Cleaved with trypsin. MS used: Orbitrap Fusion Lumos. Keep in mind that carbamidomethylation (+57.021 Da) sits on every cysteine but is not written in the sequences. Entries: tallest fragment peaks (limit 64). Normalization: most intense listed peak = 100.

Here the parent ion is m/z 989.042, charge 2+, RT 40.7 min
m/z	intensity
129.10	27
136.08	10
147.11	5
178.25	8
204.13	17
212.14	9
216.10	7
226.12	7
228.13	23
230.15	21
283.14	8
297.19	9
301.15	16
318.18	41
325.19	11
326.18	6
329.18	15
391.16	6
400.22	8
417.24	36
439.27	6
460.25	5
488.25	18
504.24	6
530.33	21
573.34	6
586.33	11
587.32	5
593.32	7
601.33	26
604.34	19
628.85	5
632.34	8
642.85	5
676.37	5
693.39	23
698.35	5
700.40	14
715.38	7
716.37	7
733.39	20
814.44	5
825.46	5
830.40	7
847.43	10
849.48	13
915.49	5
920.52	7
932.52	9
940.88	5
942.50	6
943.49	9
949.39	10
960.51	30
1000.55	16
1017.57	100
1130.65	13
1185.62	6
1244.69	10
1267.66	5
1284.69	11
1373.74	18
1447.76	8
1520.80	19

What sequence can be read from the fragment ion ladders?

Converting the precursor at m/z 989.042 (2+) to neutral mass gives 1976.069 Da.

y ions read from the C-terminal end; the starting point is water plus a proton (19.018):
y1 147.11: +128.09 = K
y2 204.13: +57.02 = G
y3 318.18: +114.05 = N
y4 417.24: +99.06 = V
y5 530.33: +113.09 = L/I
y6 693.39: +163.06 = Y
y? 849.48: +156.09 = possibly R, or G + V (order not shown)
y? 920.52: +71.04 = A
y? 1017.57: +97.05 = P
y? 1130.65: +113.08 = L/I
y? 1244.69: +114.04 = N
y? 1373.74: +129.05 = E
y? 1520.80: +147.06 = F
The whole peptide (MH+) lies 456.28 above the last y ion, matching a stretch that the mass alone does not identify

The b ions, taken from the N-terminus, build up from a proton (1.007):
b2 228.13: +227.12 = possibly A + R, or L/I + N, or Q + V (order not shown)
b3 329.18: +101.05 = T
b5 604.34: +275.16 = possibly F + K (order not shown)
b6 733.39: +129.05 = E
b7 847.43: +114.04 = N
b8 960.51: +113.08 = L/I
b? 1185.62: +225.11 = possibly P + Q (order not shown)
b? 1284.69: +99.07 = V
b? 1447.76: +163.07 = Y

b 329.18 plus y 1520.80 differs from the neutral mass plus two protons by 128.10 = K
b 1185.62 plus y 849.48 differs from the neutral mass plus two protons by 57.02 = G

The steps fix (227.12 Da)TKFENLPAGVYLVNGK, where a mass stands for residues that they leave open. Mass does not tell L from I, so L stands for either.

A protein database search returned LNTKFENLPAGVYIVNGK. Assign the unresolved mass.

LN weighs 227.127, for the gap of 227.12.
Total: 1976.073 Da calculated, 1976.069 Da from the precursor.

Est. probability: 0.99
Annotation:
mz,ion
1017.57,y10
318.18,y3
417.24,y4
960.51,b8
129.10,y1-H2O
601.33,internal PAGVYI
693.39,y6
228.13,b2
230.15,internal TK
530.33,y5
733.39,b6
1520.80,y14
604.34,b5
488.25,internal PAGVY
1373.74,y13
204.13,y2
1000.55,y10-NH3
301.15,y3-NH3
329.18,b3
1130.65,y11
849.48,y8
586.33,b5-H2O
325.19,internal NLP
1284.69,b12
1244.69,y12
136.08,Imm-Y
847.43,b7
212.14,internal TK-H2O
943.49,b8-NH3
932.52,a8
400.22,y4-NH3
1447.76,b13
715.38,b6-H2O
593.32,b11²⁺
226.12,internal PAG
920.52,y9
830.40,b7-NH3
216.10,internal NT
1185.62,b11
942.50,b8-H2O
439.27,b4-H2O
391.16,internal FEN
504.24,internal FENL
147.11,y1
587.32,b5-NH3
676.37,y6-NH3
642.85,b12²⁺
1267.66,b12-NH3